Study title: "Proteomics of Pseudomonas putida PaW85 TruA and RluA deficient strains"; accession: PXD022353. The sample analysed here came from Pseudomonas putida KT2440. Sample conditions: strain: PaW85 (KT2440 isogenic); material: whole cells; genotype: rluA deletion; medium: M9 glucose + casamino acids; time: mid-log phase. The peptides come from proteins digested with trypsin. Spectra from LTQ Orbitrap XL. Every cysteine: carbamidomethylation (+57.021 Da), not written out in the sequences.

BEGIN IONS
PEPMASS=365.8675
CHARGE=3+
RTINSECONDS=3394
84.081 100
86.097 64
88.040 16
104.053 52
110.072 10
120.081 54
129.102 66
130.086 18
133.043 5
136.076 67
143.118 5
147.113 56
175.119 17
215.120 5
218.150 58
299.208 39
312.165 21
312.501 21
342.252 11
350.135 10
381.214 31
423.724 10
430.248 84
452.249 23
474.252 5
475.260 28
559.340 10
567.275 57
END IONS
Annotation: 147.113 = y1 +K, 218.150 = y2 +A, 381.214 = y3 +Y, 452.249 = y4 +A, 567.275 = y5 +D, 299.208 = b3 +KAV, 430.248 = b4 +M, 129.102 = y1-H2O, 130.086 = y1-NH3, 350.135 = internal-DAY, 84.081 = imm. K-NH3, 88.040 = imm. D, 104.053 = imm. M, 136.076 = imm. Y
Ranking:
* KAVMVDAYAK (prob. 99%)
Mods: none | Molecular formula: C49H82N12O14S | Error: +1.1 ppm | Share of listed intensity explained: 72% | Bonds covered: 7 of 9 | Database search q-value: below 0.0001 | Protein: Protein HflC (hflC, Q88DD6) | Position in protein: 82-91 | Protein's organism: Pseudomonas putida | Precursor neutral mass: 1094.581 Da